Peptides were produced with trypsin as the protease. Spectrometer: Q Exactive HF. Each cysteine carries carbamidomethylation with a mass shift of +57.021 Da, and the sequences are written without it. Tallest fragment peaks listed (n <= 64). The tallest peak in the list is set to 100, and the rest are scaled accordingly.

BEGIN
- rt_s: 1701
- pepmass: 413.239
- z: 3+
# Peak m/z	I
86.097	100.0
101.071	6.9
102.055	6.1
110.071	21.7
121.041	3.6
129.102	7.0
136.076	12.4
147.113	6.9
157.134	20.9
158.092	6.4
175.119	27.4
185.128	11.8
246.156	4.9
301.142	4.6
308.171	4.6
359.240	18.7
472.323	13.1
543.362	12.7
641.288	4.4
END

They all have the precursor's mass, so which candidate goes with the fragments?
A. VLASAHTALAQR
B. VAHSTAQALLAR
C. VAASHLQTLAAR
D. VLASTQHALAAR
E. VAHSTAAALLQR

Option B.

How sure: very high, 99%
What each peak is:
175.119 → y1
246.156 → y2
359.240 → y3
472.323 → y4
543.362 → y5
308.171 → b3
158.092 → y1-17
157.134 → int(AL-28)
185.128 → int(AL)
86.097 → L/I immonium
101.071 → Q immonium
110.071 → H immonium